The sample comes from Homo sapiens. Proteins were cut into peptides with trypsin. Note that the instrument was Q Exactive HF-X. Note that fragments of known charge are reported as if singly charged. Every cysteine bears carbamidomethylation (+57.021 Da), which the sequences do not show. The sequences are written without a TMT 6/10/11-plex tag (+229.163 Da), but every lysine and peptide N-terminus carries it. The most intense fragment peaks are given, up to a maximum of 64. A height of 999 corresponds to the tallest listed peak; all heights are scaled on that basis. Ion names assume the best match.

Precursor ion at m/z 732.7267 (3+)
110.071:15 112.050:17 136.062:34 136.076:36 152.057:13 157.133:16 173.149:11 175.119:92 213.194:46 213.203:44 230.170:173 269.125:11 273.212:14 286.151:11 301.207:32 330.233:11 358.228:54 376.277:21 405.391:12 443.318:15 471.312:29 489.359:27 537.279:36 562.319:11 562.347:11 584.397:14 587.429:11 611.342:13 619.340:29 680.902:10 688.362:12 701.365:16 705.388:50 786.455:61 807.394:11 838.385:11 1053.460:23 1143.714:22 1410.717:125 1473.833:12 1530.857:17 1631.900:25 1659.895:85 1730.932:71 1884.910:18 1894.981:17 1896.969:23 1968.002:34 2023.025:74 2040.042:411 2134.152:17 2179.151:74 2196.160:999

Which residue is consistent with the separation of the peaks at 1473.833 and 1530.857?
Peak-to-peak difference 57.024; matches glycine (G), residue mass 57.021.

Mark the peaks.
{"y1 +R": 175.12, "y4 +AYQ": 537.28, "y9": 1053.46, "y10 +K": 1410.72, "b1 +A": 301.21, "b2 +G": 358.23, "b3 +L": 471.31, "b4 +L": 584.40, "b6 +SD": 786.46, "b7 +K": 1143.71, "b10 +SEN": 1473.83, "b11 +G": 1530.86, "b12 +E": 1659.90, "b13 +A": 1730.93, "y2-17": 286.15, "a1": 273.21, "a2": 330.23, "a3": 443.32, "a12": 1631.90, "precursor": 2196.16, "Imm-Y": 136.08, "tag ion": 230.17}

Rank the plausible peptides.
AGLLSDKSENGEAYQR
Certainty: 0.99

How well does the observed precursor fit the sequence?
Theoretical m/z = 732.7269, thus error = -0.2 ppm.

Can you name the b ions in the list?
b1, b2, b3, b4, b6, b7, b10, b11, b12 and b13.